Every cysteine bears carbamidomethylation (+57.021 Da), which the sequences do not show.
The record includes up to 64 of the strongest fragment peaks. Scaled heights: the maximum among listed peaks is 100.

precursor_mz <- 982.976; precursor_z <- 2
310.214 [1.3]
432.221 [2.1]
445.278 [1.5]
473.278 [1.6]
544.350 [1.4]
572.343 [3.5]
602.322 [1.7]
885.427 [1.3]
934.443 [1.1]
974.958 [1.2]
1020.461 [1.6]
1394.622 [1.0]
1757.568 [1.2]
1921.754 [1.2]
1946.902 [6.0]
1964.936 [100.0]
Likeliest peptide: PVLYVCNVDESSAVNGNK (probable, 90%)
PTMs: only the fixed ones | Share of listed intensity explained: 90% | Bonds covered: 7 of 17 | Protein: Ribosome-binding ATPase YchF (ychF, A0A1J7BSA8) | Location: 200-217 | Taxon: Flavobacterium johnsoniae | Neutral mass: 1963.937 Da | Order not fixed by the main ion series: V2-L3, C6-V8, D9-S12, A13-V14, N15-K18
Explained peaks:
310.214,b3
432.221,y4
473.278,b4
544.350,a5
572.343,b5
602.322,y6
934.443,y17++
1020.461,y10
1964.936,prec

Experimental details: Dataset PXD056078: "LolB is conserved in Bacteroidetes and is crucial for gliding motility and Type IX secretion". The sample was taken from Flavobacterium johnsoniae. The enzyme used for digestion was trypsin. Data were collected on timsTOF Pro.